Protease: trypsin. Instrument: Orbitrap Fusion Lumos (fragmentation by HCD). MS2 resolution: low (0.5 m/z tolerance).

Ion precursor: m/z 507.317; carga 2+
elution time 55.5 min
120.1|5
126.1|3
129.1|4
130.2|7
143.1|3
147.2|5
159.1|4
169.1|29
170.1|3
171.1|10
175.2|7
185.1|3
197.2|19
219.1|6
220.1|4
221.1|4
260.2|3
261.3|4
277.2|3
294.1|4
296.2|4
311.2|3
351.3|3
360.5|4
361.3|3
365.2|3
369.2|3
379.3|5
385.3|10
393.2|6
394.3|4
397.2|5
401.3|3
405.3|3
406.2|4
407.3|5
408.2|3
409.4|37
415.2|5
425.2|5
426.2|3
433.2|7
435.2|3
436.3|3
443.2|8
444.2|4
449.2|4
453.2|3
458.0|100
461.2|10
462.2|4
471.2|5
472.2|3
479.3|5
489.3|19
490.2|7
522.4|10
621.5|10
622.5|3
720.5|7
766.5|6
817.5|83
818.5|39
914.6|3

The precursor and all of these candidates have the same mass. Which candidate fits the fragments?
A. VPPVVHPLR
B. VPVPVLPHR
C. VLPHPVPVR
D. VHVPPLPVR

A, that is, VPPVVHPLR. Looking at matched b and y ions, we get 15 for A, 12 for B, 4 for C and 4 for D.

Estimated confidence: confident
Fragment matches:
a(2) 169.1
y(1) 175.2
b(2) 197.2
b(3) 294.1
y(3) 385.3
b(4) 393.2
y(7) 2+ 409.4
y(8) 2+ 458.0
y(4) 522.4
y(5) 621.5
y(5) 13C 622.5
y(6) 720.5
y(7) 817.5
y(7) 13C 818.5
y(8) 914.6